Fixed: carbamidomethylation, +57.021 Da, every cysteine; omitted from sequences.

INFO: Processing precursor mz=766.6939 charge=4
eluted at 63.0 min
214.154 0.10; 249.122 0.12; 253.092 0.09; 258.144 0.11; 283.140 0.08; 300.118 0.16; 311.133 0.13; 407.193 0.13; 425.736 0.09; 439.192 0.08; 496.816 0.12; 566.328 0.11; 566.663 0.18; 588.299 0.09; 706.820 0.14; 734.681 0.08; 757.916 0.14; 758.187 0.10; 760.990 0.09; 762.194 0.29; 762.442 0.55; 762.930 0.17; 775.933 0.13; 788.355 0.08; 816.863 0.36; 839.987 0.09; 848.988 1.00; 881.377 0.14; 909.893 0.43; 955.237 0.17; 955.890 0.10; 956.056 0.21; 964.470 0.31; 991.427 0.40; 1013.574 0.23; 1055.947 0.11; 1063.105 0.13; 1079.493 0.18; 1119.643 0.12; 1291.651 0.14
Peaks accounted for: 407.19 = y3 +MEK | 848.99 = y14(2+) | 566.33 = y14(3+) | 956.06 = y16(2+) +TL | 1013.57 = y17(2+) +D | 1063.11 = y18(2+) +V | 1119.64 = y19(2+) +L | 955.24 = y25(3+) | 258.14 = y2-18 | 839.99 = y14-18(2+) | 311.13 = b4-18 | 439.19 = b5-18 | 762.19 = parent-18(4+) | 762.44 = parent-17(4+) | 566.66 = y14(3+)+i
Ranked matches:
  EAGAQLKKLVDTLPQKPRESIIKLMEK | fairly confident
Modified residues: none
Chemical formula: C136H239N37O40S
Theoretical neutral mass: 3062.7526 Da
Mass error: -2.0 ppm
Cleavages seen: 7 of 26
Protein match: Uteroglobin (SCGB1A1, P11684)
Measured neutral mass: 3062.746 Da
Order not fixed by the main ion series: E1-A2, G3-K8, T12-L13, P14-L24, M25-K27

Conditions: The sample material stems from Homo sapiens. The protease here was trypsin. Fragmentation was carried out by HCD.